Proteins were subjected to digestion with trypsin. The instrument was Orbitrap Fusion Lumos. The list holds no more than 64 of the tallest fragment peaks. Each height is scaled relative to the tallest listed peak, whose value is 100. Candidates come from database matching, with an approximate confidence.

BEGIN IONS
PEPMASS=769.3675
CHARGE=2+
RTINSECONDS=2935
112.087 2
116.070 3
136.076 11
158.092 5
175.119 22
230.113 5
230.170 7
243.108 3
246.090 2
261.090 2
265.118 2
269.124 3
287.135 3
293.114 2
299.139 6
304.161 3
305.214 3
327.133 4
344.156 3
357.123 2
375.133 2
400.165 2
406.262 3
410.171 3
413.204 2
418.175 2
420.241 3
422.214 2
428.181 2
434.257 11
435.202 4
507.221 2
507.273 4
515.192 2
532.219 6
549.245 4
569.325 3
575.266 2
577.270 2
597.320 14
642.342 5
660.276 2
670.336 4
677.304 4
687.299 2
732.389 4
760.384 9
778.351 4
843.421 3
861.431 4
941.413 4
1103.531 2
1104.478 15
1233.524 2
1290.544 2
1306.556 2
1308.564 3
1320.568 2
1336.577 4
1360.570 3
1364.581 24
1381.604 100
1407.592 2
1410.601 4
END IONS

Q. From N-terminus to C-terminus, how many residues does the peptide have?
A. 9 residues in total.

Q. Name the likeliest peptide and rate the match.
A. [+304.2071]-EYYTQNMER
Match probability: 99%

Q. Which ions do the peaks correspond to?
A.
112.087 → immonium R-NH3
136.076 → immonium Y
158.092 → y1-NH3
175.119 → y1
287.135 → y2-NH3
304.161 → y2
305.214 → tag ion
344.156 → TQN internal
357.123 → NME-H2O internal
375.133 → NME internal
406.262 → a1
410.171 → YYT-H2O internal
418.175 → y3-NH3
428.181 → YYT internal
434.257 → b1
435.202 → y3
507.221 → YTQN internal
532.219 → y4-NH3
549.245 → y4
569.325 → a2
597.320 → b2
660.276 → y5-NH3
677.304 → y5
732.389 → a3
760.384 → b3
778.351 → y6
843.421 → b4-H2O
861.431 → b4
941.413 → y7
1103.531 → b6
1104.478 → y8

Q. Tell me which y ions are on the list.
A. y1, y2, y3, y4, y5, y6, y7 and y8.

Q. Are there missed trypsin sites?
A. The peptide contains none.

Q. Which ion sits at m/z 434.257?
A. m/z 434.257: b1, the first residue (E), charge 1+.